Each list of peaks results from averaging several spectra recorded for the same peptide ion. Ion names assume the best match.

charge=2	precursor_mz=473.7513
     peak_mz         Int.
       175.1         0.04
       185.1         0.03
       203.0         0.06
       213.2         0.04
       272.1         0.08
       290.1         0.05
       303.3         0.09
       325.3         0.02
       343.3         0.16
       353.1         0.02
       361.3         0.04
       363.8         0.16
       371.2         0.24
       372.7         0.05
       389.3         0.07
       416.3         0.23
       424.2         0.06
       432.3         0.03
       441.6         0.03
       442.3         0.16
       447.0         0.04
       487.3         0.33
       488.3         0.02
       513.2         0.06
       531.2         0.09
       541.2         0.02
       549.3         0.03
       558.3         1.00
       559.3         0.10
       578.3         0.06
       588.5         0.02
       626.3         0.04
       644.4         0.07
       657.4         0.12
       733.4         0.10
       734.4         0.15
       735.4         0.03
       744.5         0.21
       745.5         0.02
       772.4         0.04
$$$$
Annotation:
- y2 +QR, 303.3
- y3 +L, 416.3
- y4 +A, 487.3
- y5 +A, 558.3
- y6 +V, 657.4
- y7 +S, 744.5
- y7²⁺, 372.7
- b2 +SD, 203.0
- b3 +S, 290.1
- b4 +V, 389.3
- b6 +AA, 531.2
- b7 +L, 644.4
- b8 +Q, 772.4
- y7-H2O²⁺, 363.8
- b2-H2O, 185.1
- b3-H2O, 272.1
- b4-H2O, 371.2
- b5-H2O, 442.3
- b6-H2O, 513.2
- b7-H2O, 626.3
- y4 iso1, 488.3
- y5 iso1, 559.3
- y7 iso1, 745.5
Proposed peptide: SDSVAALQR - almost certain
PTMs: none
Explained intensity: 79%
Cleavages seen: 7 of 8
Protein match: Copper-exporting P-type ATPase (copA, Q59385)
Location: 653-661
Protein's organism: Escherichia coli
Residues the ladder does not order: S1-D2

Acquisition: The specimen is from Escherichia coli. Fragment ions were generated by CID. MS2 resolution: low (0.5 m/z tolerance).